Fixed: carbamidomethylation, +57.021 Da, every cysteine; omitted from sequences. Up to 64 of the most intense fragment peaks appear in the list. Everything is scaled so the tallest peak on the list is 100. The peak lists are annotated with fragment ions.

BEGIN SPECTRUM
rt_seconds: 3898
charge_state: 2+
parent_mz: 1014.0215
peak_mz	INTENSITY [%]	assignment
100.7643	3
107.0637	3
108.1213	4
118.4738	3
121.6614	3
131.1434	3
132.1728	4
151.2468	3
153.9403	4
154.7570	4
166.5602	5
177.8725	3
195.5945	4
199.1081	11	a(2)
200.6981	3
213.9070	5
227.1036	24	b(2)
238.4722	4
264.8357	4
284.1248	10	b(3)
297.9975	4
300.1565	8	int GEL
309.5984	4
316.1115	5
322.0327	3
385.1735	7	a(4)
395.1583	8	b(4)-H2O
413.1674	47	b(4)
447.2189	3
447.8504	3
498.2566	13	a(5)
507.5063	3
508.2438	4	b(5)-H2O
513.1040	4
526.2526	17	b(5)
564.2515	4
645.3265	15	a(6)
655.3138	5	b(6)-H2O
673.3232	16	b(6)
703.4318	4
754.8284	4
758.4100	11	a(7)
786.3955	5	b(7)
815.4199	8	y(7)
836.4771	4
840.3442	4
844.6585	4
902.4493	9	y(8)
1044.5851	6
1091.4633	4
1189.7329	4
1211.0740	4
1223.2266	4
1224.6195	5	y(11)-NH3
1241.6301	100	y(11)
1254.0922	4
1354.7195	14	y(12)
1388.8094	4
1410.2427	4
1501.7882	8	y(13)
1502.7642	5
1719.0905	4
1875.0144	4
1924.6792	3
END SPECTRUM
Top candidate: PEGELFLPELSGPFTHTR
Assignment confidence: 90%
Could also be: none in contention
Formula: C93H139N23O28; Monoisotopic mass: 2026.0160 Da; Error: +6.1 ppm; Explained intensity: 68%; Protein's organism: Homo sapiens; Measured neutral mass: 2026.028 Da; Order not fixed by the main ion series: P1-E2, P8-L10, G12-R18

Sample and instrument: Taxon: Homo sapiens. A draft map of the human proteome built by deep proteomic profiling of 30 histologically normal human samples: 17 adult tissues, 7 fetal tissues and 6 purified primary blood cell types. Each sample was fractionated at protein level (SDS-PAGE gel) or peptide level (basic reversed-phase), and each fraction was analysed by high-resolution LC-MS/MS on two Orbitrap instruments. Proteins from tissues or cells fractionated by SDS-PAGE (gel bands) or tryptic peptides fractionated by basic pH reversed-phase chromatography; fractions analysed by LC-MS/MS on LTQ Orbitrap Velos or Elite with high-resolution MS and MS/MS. Sample details: clinical group: histologically normal; time: adult; material: kidney; extract: basic reversed-phase peptide fractionation; method: basic reversed-phase fractionation, LTQ Orbitrap Velos; fraction: 21. Fragmentation technique: HCD.